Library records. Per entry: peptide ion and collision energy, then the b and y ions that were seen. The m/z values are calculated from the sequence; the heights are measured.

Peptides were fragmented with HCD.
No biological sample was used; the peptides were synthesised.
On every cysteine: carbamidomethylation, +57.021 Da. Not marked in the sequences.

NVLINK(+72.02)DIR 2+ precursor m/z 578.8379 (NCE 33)
175.119 / 94 (y(1))
214.119 / 484 (b(2))
288.203 / 404 (y(2))
327.203 / 230 (b(3))
359.198 / 12 (y(5)++)
403.230 / 42 (y(3))
415.740 / 9 (y(6)++)
440.287 / 39 (b(4))
603.346 / 61 (y(4))
717.389 / 506 (y(5))
830.473 / 625 (y(6))
943.557 / 999 (y(7))
1042.625 / 15 (y(8))

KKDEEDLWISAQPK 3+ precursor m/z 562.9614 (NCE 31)
129.102 / 999 (b(2)++)
147.113 / 634 (y(1))
244.166 / 636 (y(2))
257.197 / 18 (b(2))
265.650 / 16 (y(5)++)
373.172 / 102 (b(6)++)
429.714 / 16 (b(7)++)
443.261 / 132 (y(4))
522.753 / 47 (b(8)++)
530.293 / 751 (y(5))
630.309 / 243 (b(5))
643.377 / 644 (y(6))
745.336 / 189 (b(6))
829.457 / 202 (y(7))
858.420 / 290 (b(7))
1044.500 / 193 (b(8))
1157.584 / 39 (b(9))

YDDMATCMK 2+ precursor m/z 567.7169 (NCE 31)
147.113 / 241 (y(1))
278.153 / 228 (y(2))
279.098 / 709 (b(2))
371.158 / 17 (y(6)++)
394.124 / 876 (b(3))
438.184 / 436 (y(3))
486.185 / 16 (y(8)++)
525.165 / 24 (b(4))
539.232 / 646 (y(4))
596.202 / 8 (b(5))
610.269 / 744 (y(5))
697.250 / 16 (b(6))
741.309 / 469 (y(6))
856.336 / 999 (y(7))
971.363 / 852 (y(8))

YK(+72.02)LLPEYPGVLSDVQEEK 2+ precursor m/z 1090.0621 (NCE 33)
147.113 / 26 (y(1))
276.155 / 13 (y(2))
364.187 / 999 (b(2))
405.198 / 25 (y(3))
477.271 / 846 (b(3))
533.257 / 45 (y(4))
590.355 / 64 (b(4))
600.809 / 19 (y(11)++)
632.325 / 98 (y(5))
682.341 / 30 (y(12)++)
747.352 / 54 (y(6))
795.388 / 18 (y(14)++)
834.384 / 143 (y(7))
947.468 / 131 (y(8))
1103.558 / 53 (y(10))
1200.611 / 576 (y(11))
1363.674 / 109 (y(12))
1492.717 / 39 (y(13))
1589.769 / 612 (y(14))
1702.853 / 50 (y(15))
1815.938 / 28 (y(16))

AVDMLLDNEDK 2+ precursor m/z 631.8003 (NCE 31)
147.113 / 188 (y(1))
171.113 / 457 (b(2))
262.140 / 153 (y(2))
286.140 / 999 (b(3))
391.182 / 79 (y(3))
505.225 / 498 (y(4))
620.252 / 317 (y(5))
733.336 / 602 (y(6))
846.420 / 322 (y(7))
872.418 / 5 (b(8))
977.461 / 120 (y(8))
1001.461 / 7 (b(9))
1092.488 / 347 (y(9))

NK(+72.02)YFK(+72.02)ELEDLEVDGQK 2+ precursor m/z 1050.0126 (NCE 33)
147.113 / 79 (y(1))
315.166 / 999 (b(2))
332.193 / 218 (y(3))
447.220 / 168 (y(4))
478.230 / 316 (b(3))
546.288 / 171 (y(5))
625.298 / 56 (b(4))
675.331 / 118 (y(6))
788.415 / 126 (y(7))
903.442 / 140 (y(8))
1032.484 / 107 (y(9))
1145.568 / 108 (y(10))
1274.611 / 105 (y(11))
1474.727 / 125 (y(12))
1621.796 / 85 (y(13))
1784.859 / 58 (y(14))

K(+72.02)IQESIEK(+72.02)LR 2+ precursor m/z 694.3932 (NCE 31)
175.119 / 867 (y(1))
288.203 / 172 (y(2))
314.207 / 512 (b(2))
409.243 / 57 (y(6)++)
442.266 / 254 (b(3))
488.319 / 110 (y(3))
537.793 / 87 (y(8)++)
571.309 / 23 (b(4))
617.362 / 344 (y(4))
730.446 / 96 (y(5))
817.478 / 458 (y(6))
946.520 / 878 (y(7))
1074.579 / 999 (y(8))
1100.583 / 106 (b(8))
1187.663 / 273 (y(9))

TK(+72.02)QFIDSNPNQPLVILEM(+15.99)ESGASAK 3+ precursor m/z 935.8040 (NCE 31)
147.113 / 584 (y(1))
218.150 / 135 (y(2))
302.171 / 840 (b(2))
305.182 / 229 (y(3))
376.219 / 21 (y(4))
430.230 / 631 (b(3))
433.241 / 562 (y(5))
520.273 / 325 (y(6))
576.284 / 125 (y(11)++)
577.298 / 880 (b(4))
609.293 / 108 (b(10)++)
649.315 / 290 (y(7))
673.323 / 814 (b(11)++)
690.382 / 662 (b(5))
796.351 / 312 (y(8))
805.409 / 303 (b(6))
827.925 / 181 (b(14)++)
900.464 / 312 (y(17)++)
925.393 / 597 (y(9))
1006.484 / 999 (b(8))
1038.477 / 878 (y(10))
1058.515 / 29 (y(20)++)
1151.561 / 688 (y(11))
1215.597 / 64 (b(21)++)
1217.580 / 67 (b(10))
1250.630 / 481 (y(12))
1252.620 / 44 (y(23)++)
1330.150 / 143 (b(24)++)
1345.638 / 107 (b(11))
1363.714 / 75 (y(13))
1460.766 / 750 (y(14))
1588.825 / 35 (y(15))

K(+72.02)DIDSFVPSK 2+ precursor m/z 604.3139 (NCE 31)
147.113 / 216 (y(1))
234.145 / 138 (y(2))
316.150 / 390 (b(2))
331.198 / 999 (y(3))
429.234 / 104 (b(3))
430.266 / 156 (y(4))
446.742 / 5 (y(8)++)
544.261 / 115 (b(4))
577.334 / 20 (y(5))
664.366 / 121 (y(6))
778.362 / 41 (b(6))
779.393 / 167 (y(7))
877.430 / 17 (b(7))
892.477 / 99 (y(8))
974.483 / 4 (b(8))
1007.504 / 105 (y(9))

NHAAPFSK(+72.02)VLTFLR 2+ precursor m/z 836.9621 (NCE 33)
175.119 / 57 (y(1))
252.109 / 633 (b(2))
288.203 / 21 (y(2))
323.146 / 497 (b(3))
394.183 / 249 (b(4))
435.271 / 17 (y(3))
536.319 / 23 (y(4))
640.374 / 32 (y(10)++)
649.403 / 35 (y(5))
675.893 / 13 (y(11)++)
748.472 / 37 (y(6))
779.941 / 21 (y(13)++)
948.588 / 27 (y(7))
1035.620 / 77 (y(8))
1137.605 / 8 (b(10))
1182.688 / 40 (y(9))
1279.741 / 999 (y(10))
1350.778 / 428 (y(11))
1421.815 / 420 (y(12))